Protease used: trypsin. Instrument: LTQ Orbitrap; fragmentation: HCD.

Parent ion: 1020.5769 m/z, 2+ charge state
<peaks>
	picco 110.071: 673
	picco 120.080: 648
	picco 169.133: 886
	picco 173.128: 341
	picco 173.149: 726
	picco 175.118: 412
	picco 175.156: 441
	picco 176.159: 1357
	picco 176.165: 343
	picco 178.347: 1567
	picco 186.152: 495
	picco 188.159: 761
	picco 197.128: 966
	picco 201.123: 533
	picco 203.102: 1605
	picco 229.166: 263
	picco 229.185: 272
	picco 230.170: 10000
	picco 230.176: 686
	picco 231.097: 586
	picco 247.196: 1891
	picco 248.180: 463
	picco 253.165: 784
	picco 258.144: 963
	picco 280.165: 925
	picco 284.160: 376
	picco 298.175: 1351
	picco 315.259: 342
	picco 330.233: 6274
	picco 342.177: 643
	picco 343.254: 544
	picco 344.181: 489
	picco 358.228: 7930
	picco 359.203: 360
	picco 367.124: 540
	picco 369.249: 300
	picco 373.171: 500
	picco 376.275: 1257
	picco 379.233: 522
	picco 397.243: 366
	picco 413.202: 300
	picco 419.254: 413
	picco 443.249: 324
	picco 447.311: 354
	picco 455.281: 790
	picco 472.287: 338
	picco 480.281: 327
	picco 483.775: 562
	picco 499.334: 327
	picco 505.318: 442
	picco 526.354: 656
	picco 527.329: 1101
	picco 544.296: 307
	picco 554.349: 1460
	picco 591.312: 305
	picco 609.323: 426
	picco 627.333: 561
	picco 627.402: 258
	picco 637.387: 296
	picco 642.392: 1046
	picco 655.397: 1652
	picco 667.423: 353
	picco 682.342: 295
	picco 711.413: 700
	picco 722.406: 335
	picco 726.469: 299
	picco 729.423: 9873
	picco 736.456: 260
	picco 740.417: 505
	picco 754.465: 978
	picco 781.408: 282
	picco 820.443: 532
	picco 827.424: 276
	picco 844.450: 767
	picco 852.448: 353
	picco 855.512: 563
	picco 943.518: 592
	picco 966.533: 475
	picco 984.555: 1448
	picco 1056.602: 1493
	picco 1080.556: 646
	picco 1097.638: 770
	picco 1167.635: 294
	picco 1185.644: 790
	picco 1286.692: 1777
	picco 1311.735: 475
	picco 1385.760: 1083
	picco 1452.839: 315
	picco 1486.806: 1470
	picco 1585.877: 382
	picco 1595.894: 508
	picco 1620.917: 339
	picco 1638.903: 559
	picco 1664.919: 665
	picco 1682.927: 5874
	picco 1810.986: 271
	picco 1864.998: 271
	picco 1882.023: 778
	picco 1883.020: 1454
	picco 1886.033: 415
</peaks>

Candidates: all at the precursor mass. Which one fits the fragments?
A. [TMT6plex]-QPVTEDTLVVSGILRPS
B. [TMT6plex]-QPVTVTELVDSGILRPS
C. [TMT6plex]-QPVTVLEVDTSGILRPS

(B)
Number of matched b and y ions: 14 for A, 23 for B and 16 for C.

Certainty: 99%
Annotation: 203.102 [y2 +PS], 359.203 [y3 +R], 472.287 [y4 +L], 642.392 [y6 +GI], 729.423 [y7 +S], 844.450 [y8 +D], 943.518 [y9 +V], 1056.602 [y10 +L], 1185.644 [y11 +E], 1286.692 [y12 +T], 1385.760 [y13 +V], 1486.806 [y14 +T], 1585.877 [y15 +V], 1682.927 [y16 +P], 358.228 [b1 +[TMT6plex]-Q], 455.281 [b2 +P], 554.349 [b3 +V], 655.397 [b4 +T], 754.465 [b5 +V], 855.512 [b6 +T], 984.555 [b7 +E], 1097.638 [b8 +L], 1311.735 [b10 +VD], 342.177 [y3-NH3], 711.413 [y7-H2O], 827.424 [y8-NH3], 1167.635 [y11-H2O], 637.387 [b4-H2O], 736.456 [b5-H2O], 1664.919 [b14-NH3], 330.233 [a1], 526.354 [a3], 627.402 [a4], 726.469 [a5], 169.133 [internal PV-CO], 173.128 [internal VT-CO], 197.128 [internal PV], 201.123 [internal VT], 231.097 [internal TE], 258.144 [internal SGI], 280.165 [internal PVT-H2O], 298.175 [internal PVT], 344.181 [internal TEL], 373.171 [internal DSGI], 397.243 [internal PVTV], 443.249 [internal VTEL], 627.333 [internal PVTVTE], 230.170 [cleaved tag]